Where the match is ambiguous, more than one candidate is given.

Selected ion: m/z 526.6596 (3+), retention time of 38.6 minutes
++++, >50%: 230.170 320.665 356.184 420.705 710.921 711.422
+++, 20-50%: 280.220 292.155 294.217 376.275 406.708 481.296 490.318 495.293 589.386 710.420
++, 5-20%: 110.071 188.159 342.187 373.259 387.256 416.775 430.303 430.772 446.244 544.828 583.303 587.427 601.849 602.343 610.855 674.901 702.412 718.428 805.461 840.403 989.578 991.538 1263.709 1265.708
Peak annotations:
- y1+, 376.275
- y2+, 490.318
- y4+, 718.428
- y6+, 991.538
- b1+, 587.427
- b1++, 294.217
- b3++, 430.772
- b5++, 544.828
- b6++, 601.849
- intact tag, 230.170
Shortlist:
#1 [TMT6plex]-K[TMT6plex]SWLDNK[TMT6plex] | likely, 80%
#2 [TMT6plex]-K[TMT6plex]WSLDNK[TMT6plex] | unlikely, 10%
The peaks leave doubt about the order of one residue pair.
Measured neutral mass: 1576.957 Da

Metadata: Proteolytic enzyme: trypsin.